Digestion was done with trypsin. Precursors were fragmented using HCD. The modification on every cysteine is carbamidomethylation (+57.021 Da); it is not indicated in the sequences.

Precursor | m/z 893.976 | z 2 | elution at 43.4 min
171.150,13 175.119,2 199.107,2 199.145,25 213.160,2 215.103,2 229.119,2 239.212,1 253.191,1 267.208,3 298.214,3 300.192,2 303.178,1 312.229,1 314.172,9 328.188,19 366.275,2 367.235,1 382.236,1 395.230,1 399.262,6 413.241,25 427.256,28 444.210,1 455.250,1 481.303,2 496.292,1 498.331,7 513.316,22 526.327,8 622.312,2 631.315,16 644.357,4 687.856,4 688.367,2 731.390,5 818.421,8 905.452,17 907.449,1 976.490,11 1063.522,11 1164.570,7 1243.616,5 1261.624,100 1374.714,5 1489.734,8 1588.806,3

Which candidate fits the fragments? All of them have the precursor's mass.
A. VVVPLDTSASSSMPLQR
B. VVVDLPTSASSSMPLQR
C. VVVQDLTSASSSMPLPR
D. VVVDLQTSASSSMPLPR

Answer: B

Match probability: 99%
Assigned peaks:
- y1, 175.12
- y2, 303.18
- y4, 513.32
- y5, 644.36
- y6, 731.39
- y7, 818.42
- y8, 905.45
- y9, 976.49
- y10, 1063.52
- y11, 1164.57
- y12, 1261.62
- y12^2, 631.32
- y13, 1374.71
- y13^2, 687.86
- y14, 1489.73
- y15, 1588.81
- b2, 199.15
- b3, 298.21
- b4, 413.24
- b5, 526.33
- y4-17, 496.29
- y12-18, 1243.62
- y12-18^2, 622.31
- b4-18, 395.23
- a2, 171.15
- a5, 498.33
- int(PT), 199.11
- int(VD), 215.10
- int(DL), 229.12
- int(VVD), 314.17
- int(VDL), 328.19
- int(VVDL), 427.26
- int(PTSAS), 444.21